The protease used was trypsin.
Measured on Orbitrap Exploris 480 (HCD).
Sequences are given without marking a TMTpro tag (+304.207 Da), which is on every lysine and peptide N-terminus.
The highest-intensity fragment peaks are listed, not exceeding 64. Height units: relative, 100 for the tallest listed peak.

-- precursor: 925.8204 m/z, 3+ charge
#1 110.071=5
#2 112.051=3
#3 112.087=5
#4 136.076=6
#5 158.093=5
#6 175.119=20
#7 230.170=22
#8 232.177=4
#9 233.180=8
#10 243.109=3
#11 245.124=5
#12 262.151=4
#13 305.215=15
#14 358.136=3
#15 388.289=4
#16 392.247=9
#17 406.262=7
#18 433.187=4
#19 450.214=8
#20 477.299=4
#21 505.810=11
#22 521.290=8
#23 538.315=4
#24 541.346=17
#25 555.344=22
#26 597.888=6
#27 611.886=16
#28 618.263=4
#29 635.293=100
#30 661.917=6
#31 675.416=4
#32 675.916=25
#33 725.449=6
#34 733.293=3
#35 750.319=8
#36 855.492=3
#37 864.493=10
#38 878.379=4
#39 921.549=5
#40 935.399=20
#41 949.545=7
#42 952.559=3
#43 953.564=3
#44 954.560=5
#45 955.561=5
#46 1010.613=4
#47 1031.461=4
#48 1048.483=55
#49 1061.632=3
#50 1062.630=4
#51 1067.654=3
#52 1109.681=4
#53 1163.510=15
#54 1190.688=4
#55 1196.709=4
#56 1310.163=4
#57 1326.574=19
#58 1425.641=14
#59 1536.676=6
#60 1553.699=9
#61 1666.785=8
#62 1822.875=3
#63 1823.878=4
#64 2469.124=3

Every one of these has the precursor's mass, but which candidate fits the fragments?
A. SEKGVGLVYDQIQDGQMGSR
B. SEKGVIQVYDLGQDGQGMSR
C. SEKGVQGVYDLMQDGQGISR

Result: B, SEKGVIQVYDLGQDGQGMSR.

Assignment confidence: very high
Annotation:
112.087 imm R-NH3
136.076 imm Y
158.093 y1-NH3
175.119 y1
243.109 internal GQG
245.124 y2-NH3
262.151 y2
305.215 cleaved tag
358.136 internal GQDG
392.247 b1
433.187 y4-NH3
450.214 y4
477.299 b3²⁺
505.810 b4²⁺
521.290 b2
555.344 b5²⁺
611.886 b6²⁺
618.263 y6-NH3
635.293 y6
675.916 b7²⁺
725.449 b8²⁺
733.293 y7-NH3
750.319 y7
855.492 b10-H2O²⁺
864.493 b10²⁺
878.379 y8
935.399 y9
949.545 b12²⁺
1010.613 b4
1031.461 y10-NH3
1048.483 y10
1109.681 b5
1163.510 y11
1326.574 y12
1425.641 y13
1536.676 y14-NH3
1553.699 y14
1666.785 y15
1822.875 y17
1823.878 y17 isotope